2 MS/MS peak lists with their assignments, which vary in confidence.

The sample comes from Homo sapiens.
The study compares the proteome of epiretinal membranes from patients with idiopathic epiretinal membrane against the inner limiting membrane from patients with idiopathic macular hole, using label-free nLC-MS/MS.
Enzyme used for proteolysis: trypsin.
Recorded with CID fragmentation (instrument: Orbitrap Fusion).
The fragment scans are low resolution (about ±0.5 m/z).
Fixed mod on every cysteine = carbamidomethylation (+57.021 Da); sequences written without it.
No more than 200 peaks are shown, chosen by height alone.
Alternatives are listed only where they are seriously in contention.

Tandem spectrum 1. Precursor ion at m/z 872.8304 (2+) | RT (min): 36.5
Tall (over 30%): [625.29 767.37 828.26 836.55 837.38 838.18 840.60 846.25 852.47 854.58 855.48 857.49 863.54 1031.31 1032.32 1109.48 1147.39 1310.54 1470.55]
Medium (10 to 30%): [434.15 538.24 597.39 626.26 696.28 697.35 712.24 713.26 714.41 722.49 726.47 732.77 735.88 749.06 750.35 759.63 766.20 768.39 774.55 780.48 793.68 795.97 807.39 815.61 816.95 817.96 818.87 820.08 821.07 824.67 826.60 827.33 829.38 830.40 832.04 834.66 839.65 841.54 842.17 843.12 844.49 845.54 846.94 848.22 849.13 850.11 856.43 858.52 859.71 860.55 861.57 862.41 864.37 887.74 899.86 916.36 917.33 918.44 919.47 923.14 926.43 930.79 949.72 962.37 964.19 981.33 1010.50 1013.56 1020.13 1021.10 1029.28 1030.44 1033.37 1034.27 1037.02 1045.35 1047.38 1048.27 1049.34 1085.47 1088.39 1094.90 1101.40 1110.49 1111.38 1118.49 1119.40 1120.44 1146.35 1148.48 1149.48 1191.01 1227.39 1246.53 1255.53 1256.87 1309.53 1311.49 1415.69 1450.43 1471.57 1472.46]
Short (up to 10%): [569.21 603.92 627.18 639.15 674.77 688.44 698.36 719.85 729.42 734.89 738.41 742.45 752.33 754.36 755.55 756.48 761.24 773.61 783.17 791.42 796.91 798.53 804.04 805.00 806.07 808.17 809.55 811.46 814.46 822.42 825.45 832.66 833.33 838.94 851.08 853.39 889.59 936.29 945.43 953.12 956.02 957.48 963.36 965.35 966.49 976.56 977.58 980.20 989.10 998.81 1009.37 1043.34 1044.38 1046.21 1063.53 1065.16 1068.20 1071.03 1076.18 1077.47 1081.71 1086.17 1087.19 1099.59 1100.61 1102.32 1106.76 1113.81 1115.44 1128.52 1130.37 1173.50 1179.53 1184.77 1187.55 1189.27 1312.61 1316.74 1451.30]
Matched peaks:
m/z 434.15: b3
m/z 712.24: b5
m/z 916.36: b7
m/z 1047.38: b8
m/z 1118.49: b9
m/z 752.33: b6-17
m/z 1187.55: b10-18
m/z 569.21: a4
m/z 863.54: parent-18^2+
Candidate peptides:
1) CLCYDGFMASM(ox)DMK - low
2) CLCYDGFMASMDM(ox)K - very low

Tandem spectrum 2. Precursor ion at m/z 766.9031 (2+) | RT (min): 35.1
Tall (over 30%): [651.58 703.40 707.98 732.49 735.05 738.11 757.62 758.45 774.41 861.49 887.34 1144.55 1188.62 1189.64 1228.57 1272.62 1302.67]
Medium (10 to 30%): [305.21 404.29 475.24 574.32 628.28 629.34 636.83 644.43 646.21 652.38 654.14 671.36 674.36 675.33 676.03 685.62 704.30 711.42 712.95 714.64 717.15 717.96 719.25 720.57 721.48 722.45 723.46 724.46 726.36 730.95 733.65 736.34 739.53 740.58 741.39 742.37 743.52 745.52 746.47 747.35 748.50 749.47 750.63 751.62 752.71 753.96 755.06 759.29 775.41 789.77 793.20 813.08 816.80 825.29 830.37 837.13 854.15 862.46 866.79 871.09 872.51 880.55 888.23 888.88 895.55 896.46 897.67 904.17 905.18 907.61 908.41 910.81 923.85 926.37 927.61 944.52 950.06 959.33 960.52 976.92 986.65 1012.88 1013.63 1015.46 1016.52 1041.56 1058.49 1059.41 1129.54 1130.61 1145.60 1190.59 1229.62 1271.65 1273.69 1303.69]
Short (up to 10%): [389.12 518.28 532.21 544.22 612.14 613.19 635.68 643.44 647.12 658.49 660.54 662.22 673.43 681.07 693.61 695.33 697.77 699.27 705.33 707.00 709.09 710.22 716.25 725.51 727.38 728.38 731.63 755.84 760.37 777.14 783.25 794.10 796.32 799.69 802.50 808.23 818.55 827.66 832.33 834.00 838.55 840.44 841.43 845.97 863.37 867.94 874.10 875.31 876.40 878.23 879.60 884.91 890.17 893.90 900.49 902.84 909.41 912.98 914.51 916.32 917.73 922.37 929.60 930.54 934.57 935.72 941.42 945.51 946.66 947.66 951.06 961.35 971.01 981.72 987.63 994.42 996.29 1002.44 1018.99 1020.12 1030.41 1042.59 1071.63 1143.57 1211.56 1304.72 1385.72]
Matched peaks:
m/z 305.21: y3
m/z 404.29: y4
m/z 475.24: y5
m/z 574.32: y6
m/z 703.40: y7
m/z 774.41: y8
m/z 887.34: y9
m/z 1015.46: y10
m/z 1144.55: y11
m/z 1272.62: y12
m/z 1385.72: y13
m/z 389.12: b3
m/z 518.28: b4
m/z 646.21: b5
m/z 759.29: b6
m/z 830.37: b7
m/z 959.33: b8
m/z 1058.49: b9
m/z 1129.54: b10
m/z 1228.57: b11
m/z 742.37: b6-17
m/z 941.42: b8-18
m/z 1211.56: b11-17
m/z 757.62: parent-18^2+
m/z 704.30: y7 13C
m/z 743.52: b6-17 13C
m/z 775.41: y8 13C
m/z 888.23: y9 13C
m/z 1016.52: y10 13C
m/z 1059.41: b9 13C
m/z 1130.61: b10 13C
m/z 1145.60: y11 13C
m/z 1229.62: b11 13C
m/z 1273.69: y12 13C
Candidate peptides:
1) M(ox)LQEQLAEVAVSAK - high
Modifications: oxidation on M1
Mass error: +0.0 ppm
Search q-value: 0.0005